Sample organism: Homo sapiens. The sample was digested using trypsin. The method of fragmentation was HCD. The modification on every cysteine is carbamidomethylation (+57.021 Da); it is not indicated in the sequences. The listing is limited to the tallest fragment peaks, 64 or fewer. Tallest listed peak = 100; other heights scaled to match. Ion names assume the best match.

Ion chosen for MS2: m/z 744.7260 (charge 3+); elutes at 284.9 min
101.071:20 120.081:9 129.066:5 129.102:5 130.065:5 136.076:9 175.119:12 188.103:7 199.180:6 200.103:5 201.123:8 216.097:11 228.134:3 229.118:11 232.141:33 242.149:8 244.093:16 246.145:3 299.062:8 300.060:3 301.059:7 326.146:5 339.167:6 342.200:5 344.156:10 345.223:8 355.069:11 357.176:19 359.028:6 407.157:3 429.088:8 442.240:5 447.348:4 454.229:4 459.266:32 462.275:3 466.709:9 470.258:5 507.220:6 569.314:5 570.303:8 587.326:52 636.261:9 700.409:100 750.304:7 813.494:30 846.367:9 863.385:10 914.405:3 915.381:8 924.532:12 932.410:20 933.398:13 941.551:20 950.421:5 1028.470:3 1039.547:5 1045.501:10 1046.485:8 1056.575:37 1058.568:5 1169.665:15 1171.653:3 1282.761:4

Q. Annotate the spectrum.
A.
175.119 y1
232.141 y2
345.223 y3
459.266 y4
587.326 y5
700.409 y6
813.494 y7
941.551 y8
1056.575 y9
1169.665 y10
216.097 b2
344.156 b3
507.220 b4
636.261 b5
750.304 b6
863.385 b7
950.421 b8
442.240 y4-NH3
570.303 y5-NH3
924.532 y8-NH3
1039.547 y9-NH3
326.146 b3-H2O
846.367 b7-NH3
932.410 b8-H2O
933.398 b8-NH3
1045.501 b9-H2O
1046.485 b9-NH3
188.103 a2
201.123 int(LS)
228.134 int(NL)
229.118 int(LD)
242.149 int(QI)
244.093 int(EN)
339.167 int(ENL-H2O)
342.200 int(ILD)
357.176 int(ENL)
407.157 int(YEN)
470.258 int(ILDQ)
101.071 imm. Q
136.076 imm. Y

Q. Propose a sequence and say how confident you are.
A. NTQYENLSILDQILQNIGR 99%

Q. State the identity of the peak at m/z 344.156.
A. The identity of the m/z 344.156 peak is b3: the first 3 residues (NTQ), charge 1+.

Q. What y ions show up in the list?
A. y1, y2, y3, y4, y5, y6, y7, y8, y9 and y10.

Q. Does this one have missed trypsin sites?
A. It has none.